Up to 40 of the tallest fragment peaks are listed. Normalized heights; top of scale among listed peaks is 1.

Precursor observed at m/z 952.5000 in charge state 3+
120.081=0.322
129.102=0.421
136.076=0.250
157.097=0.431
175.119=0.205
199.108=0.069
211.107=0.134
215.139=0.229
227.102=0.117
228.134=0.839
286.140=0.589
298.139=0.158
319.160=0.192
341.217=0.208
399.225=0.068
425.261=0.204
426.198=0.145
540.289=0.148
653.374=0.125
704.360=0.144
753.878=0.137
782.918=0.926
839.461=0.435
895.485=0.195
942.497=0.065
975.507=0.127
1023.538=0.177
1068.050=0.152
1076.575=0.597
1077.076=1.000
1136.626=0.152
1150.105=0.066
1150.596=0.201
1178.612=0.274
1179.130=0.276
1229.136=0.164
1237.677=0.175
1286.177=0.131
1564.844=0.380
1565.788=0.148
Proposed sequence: GVEITGFPEAQALGLEVFHAGTALKN(deam)GK
Est. probability: 90%
Molecular formula: C129H203N33O40 | Precursor mass error: -2.9 ppm | Matched intensity: 44% | Backbone bonds with an ion: 7 of 27 | Organism: Homo sapiens
Assignments:
mz,ion
319.160,y3
1076.575,y21++
1150.105,y22++
1178.612,y23++
1229.136,y24++
157.097,b2
286.140,b3
399.225,b4
704.360,b7
1068.050,y21-NH3++
129.102,a2
298.139,internal-PEA
426.198,internal-PEAQ
120.081,imm F
1077.076,y21++ iso1

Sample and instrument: The sample material stems from Homo sapiens. Conditions of this sample: material: prostate tissue, formalin-fixed paraffin-embedded; method: Super-SILAC spike-in standard, SAX fractionation, Q Exactive; extract: whole cell protein extract, FASP digest. The digest was prepared with trypsin. Fragmented using HCD.